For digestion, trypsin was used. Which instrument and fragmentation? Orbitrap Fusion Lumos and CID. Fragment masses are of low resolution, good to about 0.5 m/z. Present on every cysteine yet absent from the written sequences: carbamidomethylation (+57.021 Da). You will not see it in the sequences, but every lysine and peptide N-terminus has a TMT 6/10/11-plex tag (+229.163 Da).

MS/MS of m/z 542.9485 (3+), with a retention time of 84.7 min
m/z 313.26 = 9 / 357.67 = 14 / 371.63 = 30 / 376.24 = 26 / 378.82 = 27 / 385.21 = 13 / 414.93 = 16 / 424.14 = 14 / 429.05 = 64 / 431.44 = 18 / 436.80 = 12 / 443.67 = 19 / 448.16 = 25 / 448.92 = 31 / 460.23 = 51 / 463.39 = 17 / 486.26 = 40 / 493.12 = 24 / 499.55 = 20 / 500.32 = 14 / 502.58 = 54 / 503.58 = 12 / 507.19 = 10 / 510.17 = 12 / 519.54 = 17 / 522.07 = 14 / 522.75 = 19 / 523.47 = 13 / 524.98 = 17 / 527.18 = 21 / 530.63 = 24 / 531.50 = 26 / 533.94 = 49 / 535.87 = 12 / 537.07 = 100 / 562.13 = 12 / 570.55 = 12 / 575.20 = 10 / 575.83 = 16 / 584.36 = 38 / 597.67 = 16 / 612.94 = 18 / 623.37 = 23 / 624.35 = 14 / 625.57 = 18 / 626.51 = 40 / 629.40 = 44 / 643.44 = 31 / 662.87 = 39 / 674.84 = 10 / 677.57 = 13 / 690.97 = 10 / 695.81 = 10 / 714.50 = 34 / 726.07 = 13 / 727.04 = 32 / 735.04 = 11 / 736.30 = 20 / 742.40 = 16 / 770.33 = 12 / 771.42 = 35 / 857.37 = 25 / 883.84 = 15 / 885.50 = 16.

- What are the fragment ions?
  b6^2+ or b2 429.05; y4 460.23; b7^2+ 502.58; p-18^3+ 537.07; b8^2+ 584.36; b9^2+ 612.94; y5 623.37; b4 629.40; b10^2+ 677.57; b11^2+ 727.04; b5 742.40; y6 770.33; b6 857.37; y7 885.50

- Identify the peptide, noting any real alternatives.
  AQEALDFYGEVR (confidence 99%)

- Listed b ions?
  b4, b5, b6, b7, b8, b9, b10 and b11.

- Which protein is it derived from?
  Phosphatidylinositol 3,4,5-trisphosphate 3-phosphatase and dual-specificity protein phosphatase PTEN (PTEN, P60484), residues 148 to 159.

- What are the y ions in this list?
  y4, y5, y6 and y7.

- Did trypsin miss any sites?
  Zero missed sites.